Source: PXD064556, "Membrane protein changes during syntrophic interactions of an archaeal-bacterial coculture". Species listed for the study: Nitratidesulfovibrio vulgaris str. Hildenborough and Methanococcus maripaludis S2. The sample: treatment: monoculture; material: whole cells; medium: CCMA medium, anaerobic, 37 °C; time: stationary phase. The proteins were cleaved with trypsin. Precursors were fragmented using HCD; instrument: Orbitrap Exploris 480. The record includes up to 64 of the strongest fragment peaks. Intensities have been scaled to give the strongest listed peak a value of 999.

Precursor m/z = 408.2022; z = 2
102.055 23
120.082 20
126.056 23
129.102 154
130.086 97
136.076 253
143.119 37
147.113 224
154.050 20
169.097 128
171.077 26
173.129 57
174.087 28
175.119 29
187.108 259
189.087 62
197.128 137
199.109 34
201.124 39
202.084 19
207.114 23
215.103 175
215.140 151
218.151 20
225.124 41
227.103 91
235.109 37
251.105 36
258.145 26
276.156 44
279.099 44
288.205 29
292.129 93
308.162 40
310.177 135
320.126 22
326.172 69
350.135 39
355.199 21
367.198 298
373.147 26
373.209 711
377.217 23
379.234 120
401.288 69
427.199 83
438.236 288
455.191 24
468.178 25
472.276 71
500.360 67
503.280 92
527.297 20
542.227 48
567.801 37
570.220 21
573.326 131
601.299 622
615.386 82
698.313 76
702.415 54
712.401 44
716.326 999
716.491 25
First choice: VDYAGYK (confidence 0.99)
Theoretical neutral mass: 814.3861 Da | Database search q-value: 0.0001 | Protein's organism: Methanococcus maripaludis | Observed mass: 814.390 Da | Stretches of unproven order: none
Interpreted peaks:
y1	147.113
y2	310.177
y3	367.198
y4	438.236
y5	601.299
y6	716.326
b2	215.103
y1-H2O	129.102
y1-NH3	130.086
y6-H2O	698.313
a2	187.108
internal-YA-CO	207.114
internal-YA	235.109
internal-DY-CO	251.105
internal-DY	279.099
internal-YAG	292.129
internal-DYA	350.135
internal-YAGY	455.191
imm. Y	136.076